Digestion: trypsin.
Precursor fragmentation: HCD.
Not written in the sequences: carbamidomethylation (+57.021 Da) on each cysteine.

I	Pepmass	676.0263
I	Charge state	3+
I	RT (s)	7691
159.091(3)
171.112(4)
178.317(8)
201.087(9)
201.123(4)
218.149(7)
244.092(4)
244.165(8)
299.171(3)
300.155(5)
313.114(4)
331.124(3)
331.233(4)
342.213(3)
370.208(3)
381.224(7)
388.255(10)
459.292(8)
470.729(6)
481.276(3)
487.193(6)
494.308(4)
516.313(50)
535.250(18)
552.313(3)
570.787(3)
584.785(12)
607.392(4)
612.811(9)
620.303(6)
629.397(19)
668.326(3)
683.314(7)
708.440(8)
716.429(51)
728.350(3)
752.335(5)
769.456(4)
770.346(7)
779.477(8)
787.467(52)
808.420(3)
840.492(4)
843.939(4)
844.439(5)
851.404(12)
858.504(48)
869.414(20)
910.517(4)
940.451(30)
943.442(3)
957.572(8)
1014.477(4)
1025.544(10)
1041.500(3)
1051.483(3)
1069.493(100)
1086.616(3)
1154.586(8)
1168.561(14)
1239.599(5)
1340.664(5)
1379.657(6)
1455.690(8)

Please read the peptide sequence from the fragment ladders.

In neutral form, the 3+ precursor at m/z 676.0263 has a mass of 2025.057 Da.

For the y series, read from the C-terminus and start from water plus a proton (19.018):
y2 218.149: +199.131 = a mass that would fit A + K
y3 331.233: +113.084 = L/I
y4 388.255: +57.022 = G
y5 459.292: +71.037 = A
y6 516.313: +57.021 = G
y7 629.397: +113.084 = L/I
y8 716.429: +87.032 = S
y9 787.467: +71.038 = A
y10 858.504: +71.037 = A
y11 957.572: +99.068 = V
y12 1086.616: +129.044 = E
Mass difference, last y ion to MH+: 939.45 = a stretch that the mass alone does not identify

b ladder from the N-terminus, baseline proton = 1.007:
b 487.193: +486.186 = a stretch that the mass alone does not identify
b 683.314: +196.121 = a mass that would fit P + V
b 770.346: +87.032 = S
b 869.414: +99.068 = V
b 940.451: +71.037 = A
b 1069.493: +129.042 = E
b 1168.561: +99.068 = V
b 1239.599: +71.038 = A

From these steps alone: [gap 486.186][gap 196.121]SVAEVAASLGAGL[gap 199.131]. L stands for leucine or isoleucine, which have the same mass.

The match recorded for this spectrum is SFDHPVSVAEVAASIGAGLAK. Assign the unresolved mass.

486.186: SFDH, 486.186 by calculation
196.121: PV, 196.121 by calculation
199.131: AK, 199.132 by calculation
Peptide mass: 2025.053 Da (calculated).

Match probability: 99%
Peak identities: {"int(VA)": 171.11, "int(AE)": 201.09, "y2-NH3+": 201.12, "y2+": 218.15, "int(IGAG)": 299.17, "int(VAE)": 300.16, "y3+": 331.23, "y4+": 388.26, "y5+": 459.29, "b9++": 470.73, "b4+": 487.19, "y6+": 516.31, "b10++": 535.25, "b11++": 584.79, "b12++": 620.30, "y7+": 629.40, "b6+": 683.31, "y8+": 716.43, "b7-H2O+": 752.34, "y9-H2O+": 769.46, "b7+": 770.35, "y9+": 787.47, "y10-H2O+": 840.49, "b8-H2O+": 851.40, "y10+": 858.50, "b8+": 869.41, "b9+": 940.45, "y11+": 957.57, "a10+": 1041.50, "b10-H2O+": 1051.48, "b10+": 1069.49, "y12+": 1086.62, "b11+": 1168.56, "b12+": 1239.60, "b14-H2O+": 1379.66}